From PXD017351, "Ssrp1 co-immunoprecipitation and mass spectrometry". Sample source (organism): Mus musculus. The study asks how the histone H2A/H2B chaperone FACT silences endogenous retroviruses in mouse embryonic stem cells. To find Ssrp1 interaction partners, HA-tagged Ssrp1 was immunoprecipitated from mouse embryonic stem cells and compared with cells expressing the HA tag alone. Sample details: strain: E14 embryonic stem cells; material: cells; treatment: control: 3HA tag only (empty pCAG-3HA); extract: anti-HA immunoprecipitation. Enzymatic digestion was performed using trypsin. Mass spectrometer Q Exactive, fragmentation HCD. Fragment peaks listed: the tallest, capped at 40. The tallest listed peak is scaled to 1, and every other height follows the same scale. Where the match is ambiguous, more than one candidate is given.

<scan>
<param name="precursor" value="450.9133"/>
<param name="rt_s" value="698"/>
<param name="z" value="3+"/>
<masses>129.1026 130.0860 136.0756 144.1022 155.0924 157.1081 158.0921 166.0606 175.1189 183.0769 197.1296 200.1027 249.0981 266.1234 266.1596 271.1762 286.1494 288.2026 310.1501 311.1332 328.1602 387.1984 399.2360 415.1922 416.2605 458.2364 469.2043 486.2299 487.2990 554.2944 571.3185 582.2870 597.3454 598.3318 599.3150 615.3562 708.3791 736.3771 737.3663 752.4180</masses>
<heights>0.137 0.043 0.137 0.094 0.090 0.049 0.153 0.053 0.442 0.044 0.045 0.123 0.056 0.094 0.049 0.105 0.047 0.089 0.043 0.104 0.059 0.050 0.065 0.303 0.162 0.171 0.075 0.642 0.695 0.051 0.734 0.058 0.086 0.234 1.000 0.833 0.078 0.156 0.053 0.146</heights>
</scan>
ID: REEAIHQAQLR (prob. 99%)
Chemical formula: C56H95N21O18; Calculated mass: 1349.7164 Da; Precursor error: +1.2 ppm; Intensity explained: 86%; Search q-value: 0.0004; Protein match: Outer dense fiber protein 2 (Odf2, A3KGV1); Position in protein: 690-700; Protein's organism: Mus musculus; Observed mass: 1349.718 Da
Fragment matches: {"175.1189": "y1", "288.2026": "y2", "416.2605": "y3", "487.2990": "y4", "615.3562": "y5", "752.4180": "y6", "286.1494": "b2", "415.1922": "b3", "486.2299": "b4", "599.3150": "b5", "736.3771": "b6", "157.1081": "y1-H2O", "158.0921": "y1-NH3", "271.1762": "y2-NH3", "399.2360": "y3-NH3", "598.3318": "y5-NH3", "469.2043": "b4-NH3", "582.2870": "b5-NH3", "387.1984": "a3", "458.2364": "a4", "571.3185": "a5", "708.3791": "a6", "200.1027": "int. QA", "266.1234": "int. HQ", "328.1602": "int. QAQ"}